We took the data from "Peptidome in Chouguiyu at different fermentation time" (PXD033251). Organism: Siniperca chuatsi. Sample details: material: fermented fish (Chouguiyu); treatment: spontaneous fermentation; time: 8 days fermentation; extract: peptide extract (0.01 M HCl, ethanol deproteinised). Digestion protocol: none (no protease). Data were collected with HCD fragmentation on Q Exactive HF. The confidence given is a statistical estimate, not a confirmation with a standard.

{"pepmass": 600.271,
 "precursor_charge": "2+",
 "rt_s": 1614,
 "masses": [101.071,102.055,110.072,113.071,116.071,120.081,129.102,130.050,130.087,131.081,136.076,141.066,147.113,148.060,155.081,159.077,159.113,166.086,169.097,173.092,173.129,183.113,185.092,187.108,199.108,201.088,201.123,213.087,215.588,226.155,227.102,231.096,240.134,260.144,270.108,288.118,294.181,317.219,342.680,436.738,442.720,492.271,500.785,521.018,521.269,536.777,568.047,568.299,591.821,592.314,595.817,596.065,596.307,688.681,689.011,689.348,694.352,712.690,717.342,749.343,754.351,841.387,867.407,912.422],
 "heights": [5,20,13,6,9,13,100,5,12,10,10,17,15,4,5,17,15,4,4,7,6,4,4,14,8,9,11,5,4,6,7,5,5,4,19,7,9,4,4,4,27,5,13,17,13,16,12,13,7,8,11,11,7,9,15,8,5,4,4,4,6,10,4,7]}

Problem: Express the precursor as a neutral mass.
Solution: Result 1198.527 Da; calc: (m/z − 1.00728) × 2.

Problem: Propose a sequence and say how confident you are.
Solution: GTEASGTGNMKF
Confidence: almost certain

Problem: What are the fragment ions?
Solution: 166.086 = y1, 294.181 = y2, 754.351 = y7, 841.387 = y8, 912.422 = y9, 159.077 = b2, 288.118 = b3, 141.066 = b2-H2O, 270.108 = b3-H2O, 131.081 = a2, 102.055 = imm E, 120.081 = imm F

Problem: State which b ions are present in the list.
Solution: b2 and b3.

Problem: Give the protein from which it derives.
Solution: Glycogen phosphorylase, muscle form (PYGM, P00489, Oryctolagus cuniculus), residues 671 to 682.